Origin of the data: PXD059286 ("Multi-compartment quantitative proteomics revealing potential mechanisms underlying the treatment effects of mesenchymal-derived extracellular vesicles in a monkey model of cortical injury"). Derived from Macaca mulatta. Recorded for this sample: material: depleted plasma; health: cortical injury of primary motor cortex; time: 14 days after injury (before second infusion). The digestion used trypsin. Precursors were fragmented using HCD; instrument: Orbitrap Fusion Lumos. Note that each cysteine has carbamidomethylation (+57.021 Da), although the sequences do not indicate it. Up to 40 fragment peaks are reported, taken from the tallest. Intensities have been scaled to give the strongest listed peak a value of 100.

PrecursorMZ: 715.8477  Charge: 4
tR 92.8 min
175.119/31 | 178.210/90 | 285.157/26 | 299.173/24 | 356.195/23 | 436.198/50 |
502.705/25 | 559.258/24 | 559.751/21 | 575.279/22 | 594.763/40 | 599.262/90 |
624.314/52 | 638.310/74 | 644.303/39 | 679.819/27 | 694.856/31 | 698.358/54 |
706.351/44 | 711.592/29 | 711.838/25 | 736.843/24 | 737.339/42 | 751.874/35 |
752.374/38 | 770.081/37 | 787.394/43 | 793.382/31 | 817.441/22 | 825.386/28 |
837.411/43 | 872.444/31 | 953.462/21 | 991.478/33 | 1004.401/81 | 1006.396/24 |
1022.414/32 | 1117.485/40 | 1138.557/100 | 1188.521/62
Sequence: SSTSPDRIFFHLNAVALGD(-h2o)GGHYTCR (35%); alternatively something else (65%)
Neutral mass: 2859.362 Da
Marked peaks:
175.119/31 [y1] | 178.210/90 [?] | 285.157/26 [NAV internal] | 299.173/24 [LNA internal] | 356.195/23 [NAVA internal] | 436.198/50 [y3] |
502.705/25 [y9²⁺] | 559.258/24 [?] | 559.751/21 [?] | 575.279/22 [?] | 594.763/40 [y11²⁺] | 599.262/90 [y4] |
624.314/52 [?] | 638.310/74 [b11²⁺] | 644.303/39 [y12²⁺] | 679.819/27 [y13²⁺] | 694.856/31 [b12²⁺] | 698.358/54 [?] |
706.351/44 [?] | 711.592/29 [prec-NH3⁴⁺] | 711.838/25 [prec-NH3⁴⁺ isotope] | 736.843/24 [y14²⁺] | 737.339/42 [y14²⁺ isotope] | 751.874/35 [b13²⁺] |
752.374/38 [b13²⁺ isotope] | 770.081/37 [?] | 787.394/43 [b14²⁺] | 793.382/31 [y15²⁺] | 817.441/22 [?] | 825.386/28 [?] |
837.411/43 [?] | 872.444/31 [b16²⁺] | 953.462/21 [?] | 991.478/33 [b9] | 1004.401/81 [y9] | 1006.396/24 [?] |
1022.414/32 [?] | 1117.485/40 [y10] | 1138.557/100 [b10] | 1188.521/62 [y11]